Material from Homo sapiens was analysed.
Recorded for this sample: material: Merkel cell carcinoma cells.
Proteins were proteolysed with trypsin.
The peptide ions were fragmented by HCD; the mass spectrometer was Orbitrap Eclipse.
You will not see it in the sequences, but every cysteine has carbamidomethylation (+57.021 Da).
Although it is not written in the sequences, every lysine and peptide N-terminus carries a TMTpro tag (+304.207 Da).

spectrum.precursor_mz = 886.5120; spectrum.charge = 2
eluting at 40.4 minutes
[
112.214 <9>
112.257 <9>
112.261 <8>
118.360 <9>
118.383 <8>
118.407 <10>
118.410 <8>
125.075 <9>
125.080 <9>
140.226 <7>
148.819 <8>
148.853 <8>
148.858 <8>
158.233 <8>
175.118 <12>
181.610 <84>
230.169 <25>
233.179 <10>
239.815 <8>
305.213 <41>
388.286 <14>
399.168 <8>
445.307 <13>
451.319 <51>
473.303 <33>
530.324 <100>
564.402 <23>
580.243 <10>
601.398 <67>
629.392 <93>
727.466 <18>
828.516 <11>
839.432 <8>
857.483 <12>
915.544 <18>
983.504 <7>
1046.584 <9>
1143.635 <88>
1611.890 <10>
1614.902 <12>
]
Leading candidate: PAGVPMSTYLK
Chance of being right: 99%
PTMs: only the fixed ones
Calculated mass: 1771.0199 Da
Error: -5.9 ppm
Explained intensity: 65%
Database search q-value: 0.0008
Protein match: Ubiquinol-cytochrome c reductase complex assembly factor 6 (UQCC6, Q69YU5)
Location: 2-12
Taxon: Homo sapiens
Neutral mass: 1771.009 Da
Residues whose order the peaks leave open: P1-A2
Explained peaks: whole tag = 305.213; a2 = 445.307; y1 = 451.319; b2 = 473.303; b3 = 530.324; y2 = 564.402; PMSTY internal = 580.243; a4 = 601.398; b4 = 629.392; y3 = 727.466; y4 = 828.516; b6 = 857.483; y5 = 915.544; y6 = 1046.584; y7 = 1143.635